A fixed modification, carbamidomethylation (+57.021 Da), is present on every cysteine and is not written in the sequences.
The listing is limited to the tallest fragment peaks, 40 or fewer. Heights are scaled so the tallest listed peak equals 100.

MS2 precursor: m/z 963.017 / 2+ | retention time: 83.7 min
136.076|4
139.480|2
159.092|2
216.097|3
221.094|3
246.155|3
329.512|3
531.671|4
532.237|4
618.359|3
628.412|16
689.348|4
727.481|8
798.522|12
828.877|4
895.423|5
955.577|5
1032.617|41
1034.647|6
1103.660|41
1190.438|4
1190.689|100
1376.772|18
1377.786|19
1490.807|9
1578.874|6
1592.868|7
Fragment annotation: {"y2 +AR": 246.16, "y6": 628.41, "y7 +V": 727.48, "y8 +A": 798.52, "y10 +AY": 1032.62, "y11 +A": 1103.66, "y12 +S": 1190.69, "y13 +W": 1376.77, "y14 +N": 1490.81, "b2 +YG": 221.09, "b5-NH3": 532.24, "internal TN": 216.10, "imm Y": 136.08, "imm W": 159.09, "y13 13C": 1377.79}
Suggested sequence: YGLTNWSAAYAVGLLVAR
Confidence: 99%
PTMs: none
Theoretical neutral mass: 1924.0207 Da
Share of listed intensity explained: 84%
Backbone bonds with an ion: 10 of 17
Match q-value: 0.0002
Taxon: Candida albicans
Measured neutral mass: 1924.019 Da
Order not shown by the fragments: Y1-G2, L3-T4, A9-Y10, G13-V16, A17-R18

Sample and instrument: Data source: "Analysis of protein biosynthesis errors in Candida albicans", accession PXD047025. Species of origin: Candida albicans. Enzyme: trypsin. The instrument was Q Exactive.